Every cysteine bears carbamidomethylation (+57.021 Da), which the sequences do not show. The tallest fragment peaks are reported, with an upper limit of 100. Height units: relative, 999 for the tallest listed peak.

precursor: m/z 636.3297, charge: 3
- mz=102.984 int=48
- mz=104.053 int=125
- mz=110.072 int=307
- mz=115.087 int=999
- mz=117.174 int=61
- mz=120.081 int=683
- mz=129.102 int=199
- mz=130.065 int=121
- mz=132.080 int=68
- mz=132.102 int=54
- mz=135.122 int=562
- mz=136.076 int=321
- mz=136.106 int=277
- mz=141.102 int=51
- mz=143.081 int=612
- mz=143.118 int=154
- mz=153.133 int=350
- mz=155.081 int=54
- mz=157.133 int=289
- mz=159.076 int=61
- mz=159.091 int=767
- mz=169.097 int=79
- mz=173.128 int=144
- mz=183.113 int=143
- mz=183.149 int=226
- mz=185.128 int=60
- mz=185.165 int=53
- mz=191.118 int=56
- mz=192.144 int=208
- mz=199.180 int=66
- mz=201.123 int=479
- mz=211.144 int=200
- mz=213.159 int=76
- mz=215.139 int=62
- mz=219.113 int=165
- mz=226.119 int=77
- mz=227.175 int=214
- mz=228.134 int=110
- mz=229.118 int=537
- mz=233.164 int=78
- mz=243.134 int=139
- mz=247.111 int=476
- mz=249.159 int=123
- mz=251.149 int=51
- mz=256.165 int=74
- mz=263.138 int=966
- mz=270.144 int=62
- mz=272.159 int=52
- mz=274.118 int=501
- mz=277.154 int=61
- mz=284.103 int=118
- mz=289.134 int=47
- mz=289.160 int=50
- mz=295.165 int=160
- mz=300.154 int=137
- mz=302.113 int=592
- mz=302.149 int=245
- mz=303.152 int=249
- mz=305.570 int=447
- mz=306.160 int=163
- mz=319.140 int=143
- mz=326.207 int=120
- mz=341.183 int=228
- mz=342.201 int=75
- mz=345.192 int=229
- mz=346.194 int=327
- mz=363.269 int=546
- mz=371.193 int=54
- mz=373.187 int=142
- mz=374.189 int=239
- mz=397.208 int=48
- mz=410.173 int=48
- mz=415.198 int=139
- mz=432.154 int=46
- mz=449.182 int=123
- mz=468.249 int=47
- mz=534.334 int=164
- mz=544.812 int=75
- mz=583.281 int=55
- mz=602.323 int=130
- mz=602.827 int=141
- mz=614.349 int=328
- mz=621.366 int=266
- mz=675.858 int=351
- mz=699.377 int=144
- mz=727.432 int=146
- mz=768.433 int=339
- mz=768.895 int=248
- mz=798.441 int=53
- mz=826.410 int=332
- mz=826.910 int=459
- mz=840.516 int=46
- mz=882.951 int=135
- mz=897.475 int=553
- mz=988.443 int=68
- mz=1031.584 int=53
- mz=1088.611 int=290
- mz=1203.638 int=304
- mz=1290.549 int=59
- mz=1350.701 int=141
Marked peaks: 153.13 (y1), 363.27 (y3), 534.33 (y5), 621.37 (y6), 768.43 (y7), 897.48 (y8), 1031.58 (y9), 1088.61 (y10), 544.81 (y10++), 1203.64 (y11), 602.32 (y11++), 1350.70 (y12), 675.86 (y12++), 768.90 (y13++), 826.41 (y14++), 882.95 (y15++), 143.08 (b2), 256.17 (b3), 371.19 (b4), 135.12 (y1-H2O), 136.11 (y1-NH3), 115.09 (a2), 300.15 (int AID), 415.20 (int IDW), 449.18 (int DWF), 120.08 (immonium F), 159.09 (immonium W), 602.83 (y11++ M+1), 826.91 (y14++ M+1)
Call: AAIDWFDGK(+6)EFSGNPIK(+6) 0.99
PTMs: a heavy SILAC label on K9 and a heavy SILAC label on K17
Molecular formula: C76[13C]12H127N21O26
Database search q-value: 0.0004
Precursor neutral mass: 1905.967 Da

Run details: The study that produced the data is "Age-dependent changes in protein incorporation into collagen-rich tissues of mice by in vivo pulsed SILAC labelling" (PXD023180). Sample source (organism): Mus musculus. Sample details: treatment: pulsed SILAC heavy lysine diet. Enzyme used for proteolysis: trypsin. For these spectra the fragmentation method was HCD.